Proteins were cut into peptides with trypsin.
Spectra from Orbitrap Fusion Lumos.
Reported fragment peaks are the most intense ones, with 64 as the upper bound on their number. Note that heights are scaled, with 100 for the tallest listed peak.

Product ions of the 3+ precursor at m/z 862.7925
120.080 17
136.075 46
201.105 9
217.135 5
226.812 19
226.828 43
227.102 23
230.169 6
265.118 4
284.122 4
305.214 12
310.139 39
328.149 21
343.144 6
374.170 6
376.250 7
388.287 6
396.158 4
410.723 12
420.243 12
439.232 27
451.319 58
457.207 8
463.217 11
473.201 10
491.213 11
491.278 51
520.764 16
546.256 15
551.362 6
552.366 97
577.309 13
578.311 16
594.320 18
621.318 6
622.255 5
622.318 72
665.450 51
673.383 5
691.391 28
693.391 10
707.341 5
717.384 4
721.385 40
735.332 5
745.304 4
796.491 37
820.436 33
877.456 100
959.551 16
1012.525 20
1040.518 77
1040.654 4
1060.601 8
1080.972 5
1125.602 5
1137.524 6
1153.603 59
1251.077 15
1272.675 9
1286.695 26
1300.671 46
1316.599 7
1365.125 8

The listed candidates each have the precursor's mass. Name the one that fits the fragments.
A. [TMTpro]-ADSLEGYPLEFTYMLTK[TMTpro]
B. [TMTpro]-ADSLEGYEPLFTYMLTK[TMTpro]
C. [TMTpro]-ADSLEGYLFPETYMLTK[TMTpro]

C
In terms of matched b and y ions, the counts are 13 for A, 13 for B and 17 for C.

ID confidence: secure
Peaks accounted for:
120.080	F immonium
136.075	Y immonium
227.102	int. PE
265.118	int. TY
305.214	whole tag
310.139	int. PET-H2O
328.149	int. PET
374.170	int. FPE
376.250	b1
396.158	int. TYM
451.319	y1
463.217	int. LEGY
491.213	int. PETY
491.278	b2
552.366	y2
578.311	b3
622.255	int. PETYM
665.450	y3
673.383	b4-H2O
691.391	b4
717.384	y9^2
735.332	int. PETYML
796.491	y4
820.436	b5
877.456	b6
959.551	y5
1012.525	a7
1040.518	b7
1060.601	y6
1125.602	a8
1153.603	b8
1272.675	a9
1286.695	y8
1300.671	b9